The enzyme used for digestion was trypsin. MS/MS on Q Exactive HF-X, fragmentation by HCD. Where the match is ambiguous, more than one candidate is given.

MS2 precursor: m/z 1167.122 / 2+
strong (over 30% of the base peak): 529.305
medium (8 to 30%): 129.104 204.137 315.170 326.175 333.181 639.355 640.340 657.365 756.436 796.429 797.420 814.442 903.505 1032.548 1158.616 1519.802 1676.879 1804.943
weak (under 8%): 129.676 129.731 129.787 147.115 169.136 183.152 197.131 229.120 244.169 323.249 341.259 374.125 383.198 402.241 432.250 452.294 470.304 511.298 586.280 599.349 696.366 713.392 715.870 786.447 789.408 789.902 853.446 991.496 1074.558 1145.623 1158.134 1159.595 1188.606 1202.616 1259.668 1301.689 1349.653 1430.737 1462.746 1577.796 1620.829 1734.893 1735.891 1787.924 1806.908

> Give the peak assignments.
147.12 = y1 | 204.14 = y2 | 333.18 = y3 | 432.25 = y4 | 529.31 = y5 | 657.37 = y6 | 756.44 = y7 | 903.51 = y8 | 1032.55 = y9 | 1259.67 = y11 | 1519.80 = y13 | 1734.89 = y15 | 341.26 = b3 | 470.30 = b4 | 599.35 = b5 | 713.39 = b6 | 814.44 = b7 | 1074.56 = b9 | 1188.61 = b10 | 1301.69 = b11 | 1430.74 = b12 | 715.87 = b12^2 | 1577.80 = b13 | 789.41 = b13^2 | 1676.88 = b14 | 1804.94 = b15 | 129.10 = y1-H2O | 315.17 = y3-H2O | 511.30 = y5-H2O | 639.36 = y6-H2O | 640.34 = y6-NH3 | 323.25 = b3-H2O | 452.29 = b4-H2O | 696.37 = b6-NH3 | 796.43 = b7-H2O | 797.42 = b7-NH3 | 1787.92 = b15-NH3 | 786.45 = a7 | 1158.62 = precursor-NH3^2 | 169.14 = int PV-CO | 197.13 = int PV | 229.12 = int VE | 326.18 = int PVE | 383.20 = int PVEG | 1735.89 = y15 isotope

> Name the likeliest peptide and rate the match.
KLVEENTPYNIEFVQPVEGK
Certainty: confident

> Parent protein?
DNA-directed RNA polymerase subunit epsilon (rpoY, A0AAW8RDJ8, Carnobacterium divergens), residues 35 to 54; the same sequence is also encoded elsewhere (other genes: 1).

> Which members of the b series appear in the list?
b3, b4, b5, b6, b7, b9, b10, b11, b12, b13, b14 and b15.

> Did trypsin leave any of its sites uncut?
The count is 1, after K1.